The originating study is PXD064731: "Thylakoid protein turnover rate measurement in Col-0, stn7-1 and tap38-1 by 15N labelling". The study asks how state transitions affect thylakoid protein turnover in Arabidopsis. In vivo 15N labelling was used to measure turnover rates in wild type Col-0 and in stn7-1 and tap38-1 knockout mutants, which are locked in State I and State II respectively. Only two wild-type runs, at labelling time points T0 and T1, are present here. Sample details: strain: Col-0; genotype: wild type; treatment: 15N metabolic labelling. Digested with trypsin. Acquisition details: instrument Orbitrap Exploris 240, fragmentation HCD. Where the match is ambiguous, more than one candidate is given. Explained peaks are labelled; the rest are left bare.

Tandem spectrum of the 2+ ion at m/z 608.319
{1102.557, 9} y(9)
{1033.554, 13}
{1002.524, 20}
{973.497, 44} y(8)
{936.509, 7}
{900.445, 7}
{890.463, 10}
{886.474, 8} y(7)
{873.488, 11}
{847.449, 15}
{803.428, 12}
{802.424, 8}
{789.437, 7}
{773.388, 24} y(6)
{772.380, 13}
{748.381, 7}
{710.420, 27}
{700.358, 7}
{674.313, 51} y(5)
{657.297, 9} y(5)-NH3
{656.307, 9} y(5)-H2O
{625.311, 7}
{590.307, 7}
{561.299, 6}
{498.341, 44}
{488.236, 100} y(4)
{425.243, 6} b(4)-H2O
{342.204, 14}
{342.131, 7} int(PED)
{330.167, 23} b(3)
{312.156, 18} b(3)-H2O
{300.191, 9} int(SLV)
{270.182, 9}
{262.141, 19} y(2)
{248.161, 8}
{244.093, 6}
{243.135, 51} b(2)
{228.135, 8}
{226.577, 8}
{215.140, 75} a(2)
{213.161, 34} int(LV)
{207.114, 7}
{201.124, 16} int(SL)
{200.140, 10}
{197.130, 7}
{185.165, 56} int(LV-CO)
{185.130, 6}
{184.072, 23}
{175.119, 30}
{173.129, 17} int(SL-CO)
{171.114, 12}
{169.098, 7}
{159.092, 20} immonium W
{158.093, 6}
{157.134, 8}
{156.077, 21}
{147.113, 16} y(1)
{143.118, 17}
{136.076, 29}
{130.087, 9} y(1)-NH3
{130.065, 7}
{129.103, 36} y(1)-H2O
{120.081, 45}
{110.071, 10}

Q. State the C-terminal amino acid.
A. Lysine (K)

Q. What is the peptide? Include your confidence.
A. LESLVWPEDK
Conf.: 99%
Other candidates: -

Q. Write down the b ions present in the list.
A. b2 and b3.